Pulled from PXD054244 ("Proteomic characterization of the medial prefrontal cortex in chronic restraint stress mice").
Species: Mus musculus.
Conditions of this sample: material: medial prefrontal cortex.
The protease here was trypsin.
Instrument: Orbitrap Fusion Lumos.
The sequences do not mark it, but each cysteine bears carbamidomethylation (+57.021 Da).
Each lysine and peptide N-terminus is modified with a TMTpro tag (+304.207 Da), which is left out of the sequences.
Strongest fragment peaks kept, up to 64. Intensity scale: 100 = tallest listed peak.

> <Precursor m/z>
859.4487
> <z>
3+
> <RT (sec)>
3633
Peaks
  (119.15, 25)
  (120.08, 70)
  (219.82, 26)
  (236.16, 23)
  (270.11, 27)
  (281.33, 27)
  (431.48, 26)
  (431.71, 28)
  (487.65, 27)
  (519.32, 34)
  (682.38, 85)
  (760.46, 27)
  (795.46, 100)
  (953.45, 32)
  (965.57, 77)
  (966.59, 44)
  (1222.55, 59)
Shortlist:
1. VDYLLGLFEPGDMQYELNR | high, 90%
Modifications: only the fixed ones
Formula: C111[13C]7H179N25[15N]2O35S
Calculated mass: 2575.2953 Da
Error: +11.2 ppm
Cleavages seen: 6 of 18
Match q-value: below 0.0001
Stretches of unproven order: V1-D2, L5-G6, L7-E9, P10-D12, M13-R19
Annotation:
* 953.45 = y7
* 1222.55 = y10
* 519.32 = b2
* 682.38 = b3
* 795.46 = b4
* 965.57 = b6
* 270.11 = int PGD
* 120.08 = immonium F